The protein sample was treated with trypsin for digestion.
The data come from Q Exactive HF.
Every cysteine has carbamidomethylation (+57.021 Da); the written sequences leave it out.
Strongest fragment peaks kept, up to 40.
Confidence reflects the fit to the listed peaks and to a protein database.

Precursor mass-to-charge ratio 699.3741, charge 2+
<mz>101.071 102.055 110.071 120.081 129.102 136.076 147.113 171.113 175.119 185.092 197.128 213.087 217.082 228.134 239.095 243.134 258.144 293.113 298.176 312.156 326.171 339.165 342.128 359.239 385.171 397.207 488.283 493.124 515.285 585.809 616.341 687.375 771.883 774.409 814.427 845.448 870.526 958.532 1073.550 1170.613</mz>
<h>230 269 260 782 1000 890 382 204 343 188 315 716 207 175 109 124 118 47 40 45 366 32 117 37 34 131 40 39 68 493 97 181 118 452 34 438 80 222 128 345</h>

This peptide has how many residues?
Length: 14 residues.

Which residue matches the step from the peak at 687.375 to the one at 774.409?
It works out to 87.034, which fits serine (S) (residue mass 87.032).

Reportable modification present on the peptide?
No, none to report.

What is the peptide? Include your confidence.
AGVPELGSAQELAR, secure

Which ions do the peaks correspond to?
mz,ion
101.071,a2
102.055,immonium E
175.119,y1
228.134,b3
258.144,int LGS
326.171,int VPE
359.239,y3
397.207,int PELG
488.283,y4
585.809,y11 2+
616.341,y5
687.375,y6
774.409,y7
1073.550,y10
1170.613,y11

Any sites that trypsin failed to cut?
Zero missed sites.

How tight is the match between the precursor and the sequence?
The error is +1.9 ppm, given a calculated m/z of 699.3728.